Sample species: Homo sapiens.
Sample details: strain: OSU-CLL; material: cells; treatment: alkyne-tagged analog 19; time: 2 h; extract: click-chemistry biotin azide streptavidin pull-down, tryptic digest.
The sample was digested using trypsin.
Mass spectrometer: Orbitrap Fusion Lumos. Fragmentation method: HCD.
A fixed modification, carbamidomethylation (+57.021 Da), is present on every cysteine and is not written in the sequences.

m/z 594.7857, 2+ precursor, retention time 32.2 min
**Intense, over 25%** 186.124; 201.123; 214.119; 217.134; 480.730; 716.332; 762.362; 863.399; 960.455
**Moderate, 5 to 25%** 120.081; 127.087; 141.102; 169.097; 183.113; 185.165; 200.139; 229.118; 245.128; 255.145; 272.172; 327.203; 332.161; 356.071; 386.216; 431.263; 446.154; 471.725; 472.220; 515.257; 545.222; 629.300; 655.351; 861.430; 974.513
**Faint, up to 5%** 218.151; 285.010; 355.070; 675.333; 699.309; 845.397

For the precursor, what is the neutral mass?
Computed: 1187.557 Da. Method: (m/z − 1.00728) × 2.

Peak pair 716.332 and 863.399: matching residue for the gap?
The peaks are 147.067 apart, matching phenylalanine (F) with residue mass 147.068.

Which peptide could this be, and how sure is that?
EVPFSNENPR
Probability correct: 99%

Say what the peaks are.
120.081 is immonium F, 201.123 is a2, 217.134 is int. PF-28, 229.118 is b2, 245.128 is int. PF, 255.145 is y2-17, 272.172 is y2, 332.161 is int. PFS, 386.216 is y3, 471.725 is y8-18^2+, 472.220 is y8-17^2+, 480.730 is y8^2+, 515.257 is y4, 629.300 is y5, 699.309 is y6-17, 716.332 is y6, 845.397 is y7-18, 863.399 is y7, 960.455 is y8

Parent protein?
Phosphatidylinositol 3,4,5-trisphosphate 5-phosphatase 1 (INPP5D, Q92835), residues 142 to 151.

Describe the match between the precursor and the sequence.
Calc. m/z 594.7858, error -0.2 ppm.

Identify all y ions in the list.
y2, y3, y4, y5, y6, y7 and y8.